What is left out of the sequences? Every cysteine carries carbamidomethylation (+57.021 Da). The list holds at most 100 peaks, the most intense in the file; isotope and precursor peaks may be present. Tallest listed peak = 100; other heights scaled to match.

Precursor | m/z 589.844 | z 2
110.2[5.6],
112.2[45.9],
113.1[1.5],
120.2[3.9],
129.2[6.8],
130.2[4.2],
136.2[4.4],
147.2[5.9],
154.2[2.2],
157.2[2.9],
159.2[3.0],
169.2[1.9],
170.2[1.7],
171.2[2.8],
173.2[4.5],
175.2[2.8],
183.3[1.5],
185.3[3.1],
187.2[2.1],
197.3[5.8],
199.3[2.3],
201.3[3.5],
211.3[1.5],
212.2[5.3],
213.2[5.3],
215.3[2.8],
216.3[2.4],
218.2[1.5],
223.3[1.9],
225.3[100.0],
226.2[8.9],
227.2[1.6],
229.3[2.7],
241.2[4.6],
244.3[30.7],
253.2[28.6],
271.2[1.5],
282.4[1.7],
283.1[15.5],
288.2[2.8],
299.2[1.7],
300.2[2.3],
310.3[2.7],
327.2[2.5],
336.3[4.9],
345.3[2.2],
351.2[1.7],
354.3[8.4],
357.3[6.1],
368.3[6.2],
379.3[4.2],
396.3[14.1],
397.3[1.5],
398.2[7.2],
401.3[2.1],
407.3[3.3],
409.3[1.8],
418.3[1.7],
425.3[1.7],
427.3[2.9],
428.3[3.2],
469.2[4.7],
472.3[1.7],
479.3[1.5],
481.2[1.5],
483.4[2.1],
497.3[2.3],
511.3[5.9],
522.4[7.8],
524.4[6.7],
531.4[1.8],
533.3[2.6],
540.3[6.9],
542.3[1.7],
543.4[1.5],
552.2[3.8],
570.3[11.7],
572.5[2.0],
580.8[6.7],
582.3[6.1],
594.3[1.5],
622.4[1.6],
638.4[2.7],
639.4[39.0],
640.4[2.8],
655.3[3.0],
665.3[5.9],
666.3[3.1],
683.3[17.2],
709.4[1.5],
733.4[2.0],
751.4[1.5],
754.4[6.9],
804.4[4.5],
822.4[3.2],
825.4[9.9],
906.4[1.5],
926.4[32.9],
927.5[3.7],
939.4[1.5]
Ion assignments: 147.2 y(1) +K, 244.3 y(2) +P, 357.3 y(3) +L, 428.3 y(4) +A, 112.2 b(1) +[Gln->pyro-Glu]-Q, 638.4 b(6), 129.2 y(1)-H2O
Putative IDs: {"[Gln->pyro-Glu]-QVLEANLALPK": "very high, 99%"}
PTMs: cyclisation to pyroglutamate on the N-terminus
Bonds covered: 6 of 10
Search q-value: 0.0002
Neutral mass: 1177.673 Da
Residues whose order the peaks leave open: V2-N6

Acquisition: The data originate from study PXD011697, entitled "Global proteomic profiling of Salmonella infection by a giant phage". Material from Salmonella phage SPN3US was analysed. Sample conditions: material: cells; medium: M9CA medium with glucose. Digestion of the proteins employed trypsin. Acquisition was done on Orbitrap Fusion Lumos. Expect fragment mass errors of up to 0.5 m/z.